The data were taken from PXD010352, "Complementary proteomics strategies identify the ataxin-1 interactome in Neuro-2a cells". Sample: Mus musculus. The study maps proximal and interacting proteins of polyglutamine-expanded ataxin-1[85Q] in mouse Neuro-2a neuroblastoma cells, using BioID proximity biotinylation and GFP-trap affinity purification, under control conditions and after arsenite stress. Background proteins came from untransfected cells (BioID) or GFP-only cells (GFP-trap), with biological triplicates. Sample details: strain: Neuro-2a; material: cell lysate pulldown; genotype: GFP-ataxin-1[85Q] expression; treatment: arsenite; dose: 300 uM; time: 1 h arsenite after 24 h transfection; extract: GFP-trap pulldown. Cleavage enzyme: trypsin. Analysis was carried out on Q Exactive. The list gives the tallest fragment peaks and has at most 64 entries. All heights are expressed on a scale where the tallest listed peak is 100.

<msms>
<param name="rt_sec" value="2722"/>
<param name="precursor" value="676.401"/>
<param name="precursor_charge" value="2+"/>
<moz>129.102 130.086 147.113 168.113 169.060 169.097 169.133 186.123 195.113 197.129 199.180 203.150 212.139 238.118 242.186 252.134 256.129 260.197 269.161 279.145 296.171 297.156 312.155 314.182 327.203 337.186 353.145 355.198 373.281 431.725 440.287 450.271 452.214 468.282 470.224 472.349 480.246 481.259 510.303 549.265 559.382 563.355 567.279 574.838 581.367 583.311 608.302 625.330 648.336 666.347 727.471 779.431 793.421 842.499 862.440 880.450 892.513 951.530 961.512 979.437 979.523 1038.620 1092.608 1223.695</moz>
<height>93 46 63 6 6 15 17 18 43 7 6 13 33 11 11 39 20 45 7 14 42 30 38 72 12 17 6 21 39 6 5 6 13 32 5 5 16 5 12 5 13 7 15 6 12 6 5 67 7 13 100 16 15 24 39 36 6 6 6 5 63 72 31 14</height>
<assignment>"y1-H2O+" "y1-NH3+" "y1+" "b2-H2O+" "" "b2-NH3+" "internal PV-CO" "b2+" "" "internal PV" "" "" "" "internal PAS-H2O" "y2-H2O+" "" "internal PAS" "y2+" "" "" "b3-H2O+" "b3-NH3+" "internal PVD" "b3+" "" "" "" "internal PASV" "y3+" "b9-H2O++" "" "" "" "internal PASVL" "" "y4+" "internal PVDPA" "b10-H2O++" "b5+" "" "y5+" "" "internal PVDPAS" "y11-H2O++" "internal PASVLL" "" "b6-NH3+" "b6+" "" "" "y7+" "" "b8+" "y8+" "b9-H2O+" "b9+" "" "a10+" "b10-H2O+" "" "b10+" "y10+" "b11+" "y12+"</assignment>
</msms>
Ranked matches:
  KGQPVDPASVLLK	confident
Chemical formula: C61H106N16O18
Share of listed intensity explained: 80%
Cleavages seen: 10 of 12
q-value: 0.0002
Protein: Ataxin-1 (Atxn1, P54254)
Organism: Mus musculus
Observed mass: 1350.787 Da
Order not fixed by the main ion series: P4-V5, P7-A8